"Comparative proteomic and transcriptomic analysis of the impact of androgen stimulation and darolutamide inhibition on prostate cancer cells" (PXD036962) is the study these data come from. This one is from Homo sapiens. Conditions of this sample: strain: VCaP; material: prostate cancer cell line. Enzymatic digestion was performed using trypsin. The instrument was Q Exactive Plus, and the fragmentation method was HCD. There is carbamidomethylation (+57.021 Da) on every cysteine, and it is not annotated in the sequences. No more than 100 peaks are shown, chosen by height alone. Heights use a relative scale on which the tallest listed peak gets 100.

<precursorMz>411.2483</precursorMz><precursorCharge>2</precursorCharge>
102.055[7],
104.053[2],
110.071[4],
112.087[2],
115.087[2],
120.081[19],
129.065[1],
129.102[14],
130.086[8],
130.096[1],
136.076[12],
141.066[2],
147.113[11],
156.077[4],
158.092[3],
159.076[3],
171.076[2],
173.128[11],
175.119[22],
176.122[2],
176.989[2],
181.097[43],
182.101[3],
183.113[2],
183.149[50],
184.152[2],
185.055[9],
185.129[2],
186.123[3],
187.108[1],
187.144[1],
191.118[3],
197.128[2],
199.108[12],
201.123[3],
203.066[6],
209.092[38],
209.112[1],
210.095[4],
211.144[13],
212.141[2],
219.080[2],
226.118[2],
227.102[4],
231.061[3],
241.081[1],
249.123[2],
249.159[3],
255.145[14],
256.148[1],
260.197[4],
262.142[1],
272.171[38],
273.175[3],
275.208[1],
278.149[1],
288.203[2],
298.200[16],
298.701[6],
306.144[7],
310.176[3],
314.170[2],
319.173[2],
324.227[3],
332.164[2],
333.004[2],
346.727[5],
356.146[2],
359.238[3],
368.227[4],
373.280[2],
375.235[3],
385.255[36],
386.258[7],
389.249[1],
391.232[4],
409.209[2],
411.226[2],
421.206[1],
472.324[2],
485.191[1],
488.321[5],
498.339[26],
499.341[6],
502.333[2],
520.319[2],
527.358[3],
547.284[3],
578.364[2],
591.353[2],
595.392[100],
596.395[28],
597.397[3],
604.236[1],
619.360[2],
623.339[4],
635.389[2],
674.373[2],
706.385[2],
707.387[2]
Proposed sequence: EPPILPR
How sure: 99%
Mods: none
Molecular formula: C38H64N10O10
Calculated mass: 820.4807 Da
Precursor error: +1.7 ppm
Explained intensity: 64%
Protein: NudC domain-containing protein 3 (NUDCD3, Q8IVD9)
Organism: Homo sapiens
Order taken from the database: none
Labelled peaks: 102.055 is a1 | 112.087 is R-NH3 immonium | 158.092 is y1-NH3 | 175.119 is y1 | 176.122 is y1+i | 183.149 is int PI-CO | 184.152 is int PI-CO+i | 199.108 is a2 | 209.092 is b2-H2O | 210.095 is b2-H2O+i | 211.144 is int PI | 227.102 is b2 | 255.145 is y2-NH3 | 256.148 is y2-NH3+i | 272.171 is y2 | 273.175 is y2+i | 298.200 is y5(2+) | 298.701 is y5(2+)+i | 306.144 is b3-H2O | 324.227 is int PIL | 346.727 is y6(2+) | 368.227 is y3-NH3 | 385.255 is y3 | 386.258 is y3+i | 498.339 is y4 | 499.341 is y4+i | 578.364 is y5-NH3 | 595.392 is y5 | 596.395 is y5+i | 597.397 is y5+2i